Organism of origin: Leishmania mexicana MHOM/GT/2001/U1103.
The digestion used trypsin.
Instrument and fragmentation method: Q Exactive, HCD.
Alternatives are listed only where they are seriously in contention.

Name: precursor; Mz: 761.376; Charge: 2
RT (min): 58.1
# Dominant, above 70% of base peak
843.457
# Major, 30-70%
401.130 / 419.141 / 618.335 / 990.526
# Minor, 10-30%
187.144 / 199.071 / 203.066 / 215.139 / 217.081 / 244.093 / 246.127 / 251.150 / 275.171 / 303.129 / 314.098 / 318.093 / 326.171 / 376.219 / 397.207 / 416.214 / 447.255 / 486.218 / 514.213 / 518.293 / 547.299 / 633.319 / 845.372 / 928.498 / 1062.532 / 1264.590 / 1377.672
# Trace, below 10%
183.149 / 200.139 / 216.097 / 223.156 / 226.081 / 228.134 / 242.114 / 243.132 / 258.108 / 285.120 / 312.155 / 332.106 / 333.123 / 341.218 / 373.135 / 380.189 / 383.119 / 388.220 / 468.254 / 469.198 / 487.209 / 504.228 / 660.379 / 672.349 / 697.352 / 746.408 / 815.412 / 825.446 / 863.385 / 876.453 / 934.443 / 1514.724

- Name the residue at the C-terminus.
  K, lysine.

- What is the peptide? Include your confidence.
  {"SDDTLFPLDAATGAK": 0.99}

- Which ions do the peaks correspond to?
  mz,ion
200.139,y2-H2O
203.066,b2
258.108,int. DAA
275.171,y3
314.098,int. DDT-H2O
318.093,b3
326.171,int. PLD
332.106,int. DDT
376.219,y4
397.207,int. PLDA
401.130,b4-H2O
419.141,b4
447.255,y5
514.213,b5-H2O
518.293,y6
633.319,y7
746.408,y8
825.446,y9-H2O
843.457,y9
990.526,y10
Likely co-fragmented peptide: TAC[+57.0215]LENEELVQELHISDWSETQRQK [z=4] - b3 333.123, y5 660.379, y7 876.453, y8 1062.532, y10 1264.590, y11 1377.672, y12 1514.724